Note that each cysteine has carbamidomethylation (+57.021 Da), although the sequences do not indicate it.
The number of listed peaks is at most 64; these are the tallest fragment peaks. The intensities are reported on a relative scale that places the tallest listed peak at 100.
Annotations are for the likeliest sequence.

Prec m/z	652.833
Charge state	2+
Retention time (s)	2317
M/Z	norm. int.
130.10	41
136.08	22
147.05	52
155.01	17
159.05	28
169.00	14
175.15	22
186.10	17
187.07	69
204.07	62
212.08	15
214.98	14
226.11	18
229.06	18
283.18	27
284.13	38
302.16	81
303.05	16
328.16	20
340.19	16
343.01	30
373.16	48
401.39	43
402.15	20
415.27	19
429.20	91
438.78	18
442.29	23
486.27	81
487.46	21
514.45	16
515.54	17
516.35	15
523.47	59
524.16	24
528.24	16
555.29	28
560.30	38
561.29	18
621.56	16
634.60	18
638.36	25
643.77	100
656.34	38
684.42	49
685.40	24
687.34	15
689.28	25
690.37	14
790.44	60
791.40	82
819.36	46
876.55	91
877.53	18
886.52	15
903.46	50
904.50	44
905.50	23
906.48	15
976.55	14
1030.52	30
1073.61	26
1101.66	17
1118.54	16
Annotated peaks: 147.05 [y(1)+ +K] | 561.29 [y(5)+] | 690.37 [y(6)+ +E] | 791.40 [y(7)+ +T] | 904.50 [y(8)+ +L] | 1118.54 [y(10)+ +DV] | 187.07 [b(2)+ +VS] | 302.16 [b(3)+ +D] | 514.45 [b(5)+ +VL] | 130.10 [y(1)-NH3+] | 886.52 [y(8)-H2O+] | 284.13 [b(3)-H2O+] | 159.05 [a(2)+] | 486.27 [a(5)+ or y(4)-H2O+] | 643.77 [precursor-H2O++] | 905.50 [y(8)+ M+1]
Proposed peptide: VSDVLTEGQ[Deamidated]EVK (confidence 75%)
Neutral mass: 1303.651 Da

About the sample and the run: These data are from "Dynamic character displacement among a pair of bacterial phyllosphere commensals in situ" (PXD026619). The study's record names Rhizobium sp. Leaf68 and Sphingomonas sp. Leaf257. Protease: trypsin. The instrument in this experiment was Orbitrap Fusion; ions were fragmented by HCD. Low-resolution MS/MS; allow 0.5 m/z on fragment masses.